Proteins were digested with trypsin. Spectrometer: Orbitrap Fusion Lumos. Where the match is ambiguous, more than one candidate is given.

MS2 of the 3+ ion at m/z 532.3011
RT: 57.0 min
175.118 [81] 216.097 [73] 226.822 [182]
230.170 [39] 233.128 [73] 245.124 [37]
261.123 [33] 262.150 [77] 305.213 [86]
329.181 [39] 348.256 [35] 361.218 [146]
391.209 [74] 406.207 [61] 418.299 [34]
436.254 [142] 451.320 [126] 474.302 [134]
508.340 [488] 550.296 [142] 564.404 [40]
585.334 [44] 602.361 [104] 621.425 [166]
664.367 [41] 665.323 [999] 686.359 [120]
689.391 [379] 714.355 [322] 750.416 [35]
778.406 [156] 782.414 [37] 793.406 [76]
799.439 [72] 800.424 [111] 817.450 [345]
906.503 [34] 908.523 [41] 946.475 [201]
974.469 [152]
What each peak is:
| m/z | ion |
|---|---|
| 451.320 | y1 |
| 508.340 | y2 |
| 621.425 | y3 |
| 391.209 | b3 |
| 714.355 | b6 |
| 406.207 | b7²⁺ |
| 974.469 | b8 |
| 686.359 | a6 |
| 946.475 | a8 |
| 305.213 | intact tag |
Top candidate: SFRPPEPYLGK[TMTpro]
P(correct): 99%
Modified residues: a TMTpro tag on K11; Calculated monoisotopic mass: 1593.8840 Da; Observed mass: 1593.881 Da